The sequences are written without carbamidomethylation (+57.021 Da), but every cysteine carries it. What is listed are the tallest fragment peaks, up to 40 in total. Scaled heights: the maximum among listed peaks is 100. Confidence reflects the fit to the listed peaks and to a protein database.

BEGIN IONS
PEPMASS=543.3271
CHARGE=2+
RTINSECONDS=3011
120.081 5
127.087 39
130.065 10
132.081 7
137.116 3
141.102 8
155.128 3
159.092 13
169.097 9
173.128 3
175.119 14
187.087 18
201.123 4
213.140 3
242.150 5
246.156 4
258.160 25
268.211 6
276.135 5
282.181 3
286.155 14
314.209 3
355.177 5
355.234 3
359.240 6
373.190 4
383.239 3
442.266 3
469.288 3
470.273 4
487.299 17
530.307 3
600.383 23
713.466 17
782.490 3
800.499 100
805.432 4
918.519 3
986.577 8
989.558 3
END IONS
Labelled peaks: 175.119 is y1 +R | 246.156 is y2 +A | 359.240 is y3 +L | 487.299 is y4 +Q | 600.383 is y5 +I | 713.466 is y6 +L | 800.499 is y7 +S | 986.577 is y8 +W | 286.155 is b2 +VW | 373.190 is b3 +S | 469.288 is y4-H2O | 470.273 is y4-NH3 | 782.490 is y7-H2O | 355.177 is b3-H2O | 258.160 is a2 | 173.128 is int(SL-CO) | 201.123 is int(SL) | 242.150 is int(IQ) | 314.209 is int(SLI) | 355.234 is int(LIQ) | 442.266 is int(SLIQ) | 159.092 is Imm-W
Leading candidate: VWSLIQLAR (very high)
Modified residues: none | Elemental formula: C51H84N14O12 | Monoisotopic mass: 1084.6393 Da | Error: +0.3 ppm | Bonds covered: 8 of 8 | Residues whose order the peaks leave open: none

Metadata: The sample: run type: standard. The fragmentation method was HCD. These are synthetic peptides, not a digest.